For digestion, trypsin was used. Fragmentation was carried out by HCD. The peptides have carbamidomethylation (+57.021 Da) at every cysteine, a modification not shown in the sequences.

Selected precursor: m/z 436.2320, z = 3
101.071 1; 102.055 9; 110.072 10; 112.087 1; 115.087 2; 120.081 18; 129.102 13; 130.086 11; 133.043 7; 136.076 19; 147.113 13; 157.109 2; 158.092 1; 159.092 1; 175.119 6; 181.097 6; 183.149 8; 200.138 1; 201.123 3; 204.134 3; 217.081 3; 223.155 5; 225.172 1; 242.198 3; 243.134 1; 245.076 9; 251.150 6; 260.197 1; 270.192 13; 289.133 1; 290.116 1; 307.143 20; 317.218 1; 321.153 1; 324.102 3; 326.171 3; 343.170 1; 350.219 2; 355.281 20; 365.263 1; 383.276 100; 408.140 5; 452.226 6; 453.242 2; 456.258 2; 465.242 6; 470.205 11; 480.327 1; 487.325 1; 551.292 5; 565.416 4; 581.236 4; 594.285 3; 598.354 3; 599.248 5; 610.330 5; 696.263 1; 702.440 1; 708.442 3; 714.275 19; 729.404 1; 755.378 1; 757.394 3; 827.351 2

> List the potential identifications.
{"RLIPIDEYCK": "99%"}

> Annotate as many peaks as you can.
102.055 imm E, 112.087 imm R-NH3, 129.102 y1-H2O, 130.086 y1-NH3, 133.043 imm C(cam), 136.076 imm Y, 147.113 y1, 217.081 internal-DE-CO, 242.198 a2, 245.076 internal-DE, 270.192 b2, 289.133 y2-H2O, 290.116 y2-NH3, 307.143 y2, 324.102 internal-YC, 326.171 internal-PID, 355.281 a3, 365.263 b3-H2O, 383.276 b3, 408.140 internal-DEY, 470.205 y3, 480.327 b4, 581.236 y4-H2O, 599.248 y4, 696.263 y5-H2O, 708.442 b6, 714.275 y5, 827.351 y6